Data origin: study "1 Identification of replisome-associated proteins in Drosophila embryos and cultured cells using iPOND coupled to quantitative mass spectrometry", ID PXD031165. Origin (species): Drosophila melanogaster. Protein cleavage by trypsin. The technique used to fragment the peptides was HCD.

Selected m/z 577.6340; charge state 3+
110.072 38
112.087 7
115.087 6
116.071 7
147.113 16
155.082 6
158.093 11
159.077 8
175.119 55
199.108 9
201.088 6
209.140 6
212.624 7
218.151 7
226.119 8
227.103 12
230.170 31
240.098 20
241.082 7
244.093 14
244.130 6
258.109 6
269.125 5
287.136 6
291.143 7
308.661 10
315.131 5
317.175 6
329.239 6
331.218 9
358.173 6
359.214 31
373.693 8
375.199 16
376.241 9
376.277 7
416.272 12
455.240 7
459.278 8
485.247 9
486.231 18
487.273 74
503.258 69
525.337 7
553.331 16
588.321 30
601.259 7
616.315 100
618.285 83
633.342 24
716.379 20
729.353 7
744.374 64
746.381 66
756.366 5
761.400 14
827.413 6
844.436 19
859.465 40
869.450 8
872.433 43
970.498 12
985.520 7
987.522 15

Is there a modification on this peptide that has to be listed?
Yes: a TMT 6/10/11-plex tag on K7.

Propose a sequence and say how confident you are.
EQEQQLK[TMT6plex]DQAER
Confidence: 0.99

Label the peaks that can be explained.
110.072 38 unknown
112.087 7 imm(R-NH3)
115.087 6 unknown
116.071 7 unknown
147.113 16 unknown
155.082 6 unknown
158.093 11 y1-NH3
159.077 8 unknown
175.119 55 y1
199.108 9 unknown
201.088 6 unknown
209.140 6 unknown
212.624 7 unknown
218.151 7 unknown
226.119 8 unknown
227.103 12 unknown
230.170 31 intact tag
240.098 20 b2-H2O
241.082 7 b2-NH3
244.093 14 unknown
244.130 6 unknown
258.109 6 b2
269.125 5 unknown
287.136 6 y2-NH3
291.143 7 unknown
308.661 10 unknown
315.131 5 int DQA
317.175 6 unknown
329.239 6 unknown
331.218 9 unknown
358.173 6 y3-NH3
359.214 31 unknown
373.693 8 unknown
375.199 16 y3
376.241 9 unknown
376.277 7 unknown
416.272 12 unknown
455.240 7 unknown
459.278 8 unknown
485.247 9 y4-H2O
486.231 18 y4-NH3
487.273 74 unknown
503.258 69 y4
525.337 7 unknown
553.331 16 unknown
588.321 30 unknown
601.259 7 y5-NH3
616.315 100 unknown
618.285 83 y5
633.342 24 unknown
716.379 20 unknown
729.353 7 unknown
744.374 64 unknown
746.381 66 unknown
756.366 5 unknown
761.400 14 unknown
827.413 6 unknown
844.436 19 unknown
859.465 40 unknown
869.450 8 unknown
872.433 43 unknown
970.498 12 unknown
985.520 7 unknown
987.522 15 unknown

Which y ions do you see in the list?
y1, y3, y4 and y5.

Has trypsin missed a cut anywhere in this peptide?
1 found, after K7.

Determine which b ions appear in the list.
b2.

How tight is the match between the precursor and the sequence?
Theoretical m/z 577.6339; mass error +0.2 ppm.